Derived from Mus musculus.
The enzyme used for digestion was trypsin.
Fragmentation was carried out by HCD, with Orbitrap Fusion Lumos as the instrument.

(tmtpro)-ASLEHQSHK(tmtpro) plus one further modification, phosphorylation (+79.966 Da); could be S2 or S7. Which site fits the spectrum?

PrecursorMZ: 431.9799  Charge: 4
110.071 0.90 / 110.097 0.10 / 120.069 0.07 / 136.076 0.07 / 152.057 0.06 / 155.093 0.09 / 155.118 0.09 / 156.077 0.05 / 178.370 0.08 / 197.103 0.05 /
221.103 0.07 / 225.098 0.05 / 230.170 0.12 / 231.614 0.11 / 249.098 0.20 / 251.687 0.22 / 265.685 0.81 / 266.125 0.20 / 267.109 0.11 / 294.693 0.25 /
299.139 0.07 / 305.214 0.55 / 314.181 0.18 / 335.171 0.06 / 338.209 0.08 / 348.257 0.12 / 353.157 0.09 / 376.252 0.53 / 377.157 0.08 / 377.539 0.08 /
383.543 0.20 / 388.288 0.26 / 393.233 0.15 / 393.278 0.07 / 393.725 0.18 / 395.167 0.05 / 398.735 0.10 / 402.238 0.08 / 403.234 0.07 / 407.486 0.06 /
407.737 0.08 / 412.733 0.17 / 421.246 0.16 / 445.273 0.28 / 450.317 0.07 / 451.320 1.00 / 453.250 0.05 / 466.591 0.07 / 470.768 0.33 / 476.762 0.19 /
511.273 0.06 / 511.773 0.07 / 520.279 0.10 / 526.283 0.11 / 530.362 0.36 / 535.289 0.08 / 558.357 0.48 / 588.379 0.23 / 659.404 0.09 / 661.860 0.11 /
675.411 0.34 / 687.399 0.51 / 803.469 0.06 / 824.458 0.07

The location is S2: (tmtpro)-AS(ph)LEHQSHK(tmtpro). With the modification on S2 there is a fit to y5+++ at 314.181, y5++ at 470.768 and y3 at 675.411; with it on S7 there is not.

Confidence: 0.99
Annotated peaks: 110.07 (imm H), 197.10 (int(SH-CO)), 225.10 (int(SH)), 249.10 (int(EH-H2O)), 266.13 (int(HQ)), 267.11 (int(EH)), 294.69 (y2++), 305.21 (intact tag), 314.18 (y5+++), 338.21 (y3++), 348.26 (a1), 353.16 (int(HQS)), 376.25 (b1), 377.16 (int(EHQ-H2O)), 393.23 (y4-H2O++), 393.73 (y4-NH3++), 395.17 (int(EHQ)), 402.24 (y4++), 407.49 (prec-H3PO4++++), 407.74 (prec-H3PO4++++ isotope), 412.73 (b5-H3PO4++), 445.27 (b2-H3PO4), 451.32 (y1), 470.77 (y5++), 476.76 (b6-H3PO4++), 520.28 (b7-H3PO4++), 526.28 (y6-H2O++), 535.29 (y6++), 558.36 (b3-H3PO4), 588.38 (y2), 675.41 (y3), 687.40 (b4-H3PO4), 803.47 (y4), 824.46 (b5-H3PO4)